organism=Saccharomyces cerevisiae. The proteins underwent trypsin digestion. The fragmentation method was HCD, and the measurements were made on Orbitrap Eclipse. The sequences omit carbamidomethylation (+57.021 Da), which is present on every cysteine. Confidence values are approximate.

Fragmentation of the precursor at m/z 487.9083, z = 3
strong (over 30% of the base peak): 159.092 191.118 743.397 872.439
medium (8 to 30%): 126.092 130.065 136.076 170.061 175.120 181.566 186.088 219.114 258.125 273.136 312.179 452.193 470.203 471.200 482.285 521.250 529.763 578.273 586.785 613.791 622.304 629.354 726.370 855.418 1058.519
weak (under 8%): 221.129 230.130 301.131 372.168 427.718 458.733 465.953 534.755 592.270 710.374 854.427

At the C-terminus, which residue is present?
Arginine, R.

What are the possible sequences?
AFANWENFK[+42.0106]HR
Match confidence: secure, 99%

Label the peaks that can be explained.
imm. K(ac)-17 126.092; imm. W 159.092; y(1) 175.120; internal AN 186.088; a(2) 191.118; b(2) 219.114; internal NW-28 273.136; internal NW 301.131; y(2) 312.179; internal ANW 372.168; y(6)-18^2+ 427.718; y(3) 482.285; y(7)-17^2+ 521.250; y(7)^2+ 529.763; y(8)-17^2+ 578.273; y(8)^2+ 586.785; y(9)-17^2+ 613.791; y(9)^2+ 622.304; y(4) 629.354; y(5)-17 726.370; y(5) 743.397; y(6)-18 854.427; y(6)-17 855.418; y(6) 872.439; y(7) 1058.519

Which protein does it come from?
Acetyl-CoA hydrolase (ACH1, P32316), residues 335 to 345.

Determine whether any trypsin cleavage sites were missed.
Count: 0.

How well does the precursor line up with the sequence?
Calculated m/z 487.9056 implies an error of +5.6 ppm.

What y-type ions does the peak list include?
y1, y2, y3, y4, y5, y6, y7, y8 and y9.